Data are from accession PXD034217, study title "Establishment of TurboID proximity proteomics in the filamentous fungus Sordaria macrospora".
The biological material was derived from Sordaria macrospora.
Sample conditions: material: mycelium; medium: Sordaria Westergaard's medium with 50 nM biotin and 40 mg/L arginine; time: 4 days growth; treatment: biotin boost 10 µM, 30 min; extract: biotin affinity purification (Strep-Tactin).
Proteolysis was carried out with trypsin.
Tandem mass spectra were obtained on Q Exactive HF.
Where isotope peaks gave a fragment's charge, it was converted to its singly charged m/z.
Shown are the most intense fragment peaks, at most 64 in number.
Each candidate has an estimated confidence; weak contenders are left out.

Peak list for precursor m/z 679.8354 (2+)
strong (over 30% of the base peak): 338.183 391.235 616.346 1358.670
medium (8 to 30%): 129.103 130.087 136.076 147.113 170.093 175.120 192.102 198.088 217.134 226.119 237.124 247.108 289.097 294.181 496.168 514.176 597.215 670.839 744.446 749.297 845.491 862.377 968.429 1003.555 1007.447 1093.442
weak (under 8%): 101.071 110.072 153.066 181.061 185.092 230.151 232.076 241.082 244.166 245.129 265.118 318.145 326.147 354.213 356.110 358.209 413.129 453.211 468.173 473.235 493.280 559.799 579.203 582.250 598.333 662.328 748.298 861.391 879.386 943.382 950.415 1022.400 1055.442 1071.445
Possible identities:
1) (pyro)-QEDGTTKPQPFK (firm, 99%)
Mods: cyclisation to pyroglutamate on the N-terminus | Elemental formula: C60H91N15O21 | Error: +3.6 ppm | Explained intensity: 40% | Bonds covered: 9 of 11 | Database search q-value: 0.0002 | Species: Sordaria macrospora
Labelled peaks: y1 at 147.113; y2 at 294.181; y3 at 391.235; y5 at 616.346; y6 at 744.446; y7 at 845.491; y9 at 1003.555; y10²⁺ at 559.799; b2 at 241.082; b3 at 356.110; b4 at 413.129; b5 at 514.176; b9 at 968.429; y1-H2O at 129.103; y1-NH3 at 130.087; y9-H2O²⁺ at 493.280; b5-H2O at 496.168; b6-H2O at 597.215; b9-H2O at 950.415; parent-H2O²⁺ at 670.839; internal KPQ at 354.213; Imm-Q at 101.071